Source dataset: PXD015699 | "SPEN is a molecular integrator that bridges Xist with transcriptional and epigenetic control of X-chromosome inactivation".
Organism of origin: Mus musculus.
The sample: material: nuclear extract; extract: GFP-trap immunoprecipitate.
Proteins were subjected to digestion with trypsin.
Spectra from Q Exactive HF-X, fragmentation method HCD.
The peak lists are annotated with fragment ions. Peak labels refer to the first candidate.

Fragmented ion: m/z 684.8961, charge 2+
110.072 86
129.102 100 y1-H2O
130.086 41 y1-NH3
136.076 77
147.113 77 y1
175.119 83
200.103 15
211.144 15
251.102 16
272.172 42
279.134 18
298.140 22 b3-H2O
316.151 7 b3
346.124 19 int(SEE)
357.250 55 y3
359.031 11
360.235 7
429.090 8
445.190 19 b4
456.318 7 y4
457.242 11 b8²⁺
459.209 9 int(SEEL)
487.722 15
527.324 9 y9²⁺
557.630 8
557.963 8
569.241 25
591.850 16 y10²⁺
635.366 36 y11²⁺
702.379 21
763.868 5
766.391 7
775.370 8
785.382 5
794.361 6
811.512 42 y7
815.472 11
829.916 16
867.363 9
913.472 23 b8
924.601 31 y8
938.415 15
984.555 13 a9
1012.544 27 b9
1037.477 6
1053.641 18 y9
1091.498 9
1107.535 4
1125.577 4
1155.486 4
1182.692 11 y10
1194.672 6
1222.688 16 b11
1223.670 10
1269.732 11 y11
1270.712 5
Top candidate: VSEELQARVPLK (0.99)
Calculated mass: 1367.7773 Da | Intensity explained: 51% | Backbone bonds with an ion: 8 of 11 | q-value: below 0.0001 | Protein: G2/mitotic-specific cyclin-B1 (Ccnb1, P24860) | Location: 52-63 | Precursor neutral mass: 1367.778 Da